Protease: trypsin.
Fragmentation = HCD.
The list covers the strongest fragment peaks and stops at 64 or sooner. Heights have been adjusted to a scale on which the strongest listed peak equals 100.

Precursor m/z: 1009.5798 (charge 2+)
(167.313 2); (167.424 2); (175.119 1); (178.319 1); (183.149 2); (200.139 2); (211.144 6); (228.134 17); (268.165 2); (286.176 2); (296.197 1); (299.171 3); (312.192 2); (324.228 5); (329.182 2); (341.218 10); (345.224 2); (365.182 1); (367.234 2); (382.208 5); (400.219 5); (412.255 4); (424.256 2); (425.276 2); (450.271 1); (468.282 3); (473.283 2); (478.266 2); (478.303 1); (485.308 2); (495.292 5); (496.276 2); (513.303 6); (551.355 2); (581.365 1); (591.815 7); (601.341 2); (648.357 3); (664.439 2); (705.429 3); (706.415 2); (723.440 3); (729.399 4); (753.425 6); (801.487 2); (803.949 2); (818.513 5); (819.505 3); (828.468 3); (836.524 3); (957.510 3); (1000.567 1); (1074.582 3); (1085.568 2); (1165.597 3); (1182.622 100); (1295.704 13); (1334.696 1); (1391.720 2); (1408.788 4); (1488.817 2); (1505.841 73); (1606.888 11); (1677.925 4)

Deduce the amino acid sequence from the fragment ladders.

The 2+ precursor at m/z 1009.5798 corresponds to a neutral mass of 2017.145 Da.

y ladder (C-terminus first), start = water + proton (19.018):
y1 175.119: +156.101 = R
y3 345.224: +170.105 = perhaps A + V, or G + L/I (order unknown)
y4 473.283: +128.059 = Q
y5 601.341: +128.058 = Q
y6 729.399: +128.058 = Q
y7 828.468: +99.069 = V
y8 957.510: +129.042 = E
y9 1085.568: +128.058 = Q
y10 1182.622: +97.054 = P
y11 1295.704: +113.082 = L/I
y12 1408.788: +113.084 = L/I
y13 1505.841: +97.053 = P
y14 1606.888: +101.047 = T
y15 1677.925: +71.037 = A
From the end of the y ladder to the whole peptide (MH+): 340.23 = an unresolved gap

b ions read from the N-terminal end; the starting point is a proton (1.007):
b2 228.134: +227.127 = perhaps A + R, or L/I + N, or Q + V (order unknown)
b3 341.218: +113.084 = L/I
b4 412.255: +71.037 = A
b5 513.303: +101.048 = T
b7 723.440: +210.137 = perhaps L/I + P (order unknown)
b8 836.524: +113.084 = L/I

That gives <227.127>LATPLLPQEVQQQ<170.105>R; these steps do not settle the rest. I and L are not distinguished.

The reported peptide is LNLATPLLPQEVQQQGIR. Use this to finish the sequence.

Gap 227.127 -> LN (227.127)
Gap 170.105 -> GI (170.106)
Its calculated mass is 2017.132 Da, and the precursor gives 2017.145.

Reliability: 0.90
Fragment assignments: 175.119 is y1, 183.149 is internal PL-28, 200.139 is a2, 211.144 is internal PL, 228.134 is b2, 268.165 is internal LAT-18, 286.176 is internal LAT, 299.171 is internal NLA, 312.192 is internal TPL, 324.228 is internal PLL, 341.218 is b3, 345.224 is y3, 400.219 is internal NLAT, 412.255 is b4, 425.276 is internal TPLL, 473.283 is y4, 485.308 is a5, 495.292 is b5-18, 496.276 is b5-17, 513.303 is b5, 591.815 is y10^2, 601.341 is y5, 648.357 is y11^2, 705.429 is b7-18, 706.415 is b7-17, 723.440 is b7, 729.399 is y6, 753.425 is y13^2, 803.949 is y14^2, 818.513 is b8-18, 828.468 is y7, 836.524 is b8, 957.510 is y8, 1000.567 is p-18^2, 1085.568 is y9, 1165.597 is y10-17, 1182.622 is y10, 1295.704 is y11, 1408.788 is y12, 1488.817 is y13-17, 1505.841 is y13, 1606.888 is y14, 1677.925 is y15